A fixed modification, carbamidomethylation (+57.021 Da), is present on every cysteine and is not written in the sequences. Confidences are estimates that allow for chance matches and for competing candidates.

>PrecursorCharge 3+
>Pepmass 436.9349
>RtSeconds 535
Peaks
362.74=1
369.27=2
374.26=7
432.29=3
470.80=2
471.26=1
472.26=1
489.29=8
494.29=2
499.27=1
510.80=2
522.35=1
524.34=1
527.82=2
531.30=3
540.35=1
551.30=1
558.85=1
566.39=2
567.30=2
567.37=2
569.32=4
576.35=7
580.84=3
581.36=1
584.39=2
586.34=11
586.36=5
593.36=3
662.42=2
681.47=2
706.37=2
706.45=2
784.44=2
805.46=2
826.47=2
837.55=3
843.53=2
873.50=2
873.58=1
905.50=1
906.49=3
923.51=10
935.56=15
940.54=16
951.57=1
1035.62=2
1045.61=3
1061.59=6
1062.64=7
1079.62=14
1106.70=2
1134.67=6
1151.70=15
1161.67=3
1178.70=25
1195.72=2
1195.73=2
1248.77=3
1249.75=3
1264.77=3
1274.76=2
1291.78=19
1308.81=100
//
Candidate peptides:
#1 LVRPTRPDKAR (0.99)
Modifications: none
Theoretical neutral mass: 1307.7786 Da
Explained intensity: 58%
Cleavages seen: 5 of 10
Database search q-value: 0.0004
Measured neutral mass: 1307.783 Da
Identified fragments:
369.27 b3
374.26 y3
472.26 y4-NH3
558.85 b10-H2O(2+)
567.37 b5
569.32 y5-NH3
586.34 y5
826.47 y7-NH3
923.51 y8-NH3
935.56 b8
940.54 y8
1079.62 y9-NH3
1178.70 y10-NH3
1195.72 y10
1308.81 precursor

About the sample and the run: The sample was prepared from Arabidopsis thaliana. The sample: material: seedlings; time: 10 days; extract: anti-GFP immunoprecipitation. Proteolysis was carried out with trypsin. Instrument: timsTOF Pro; fragmentation: CID.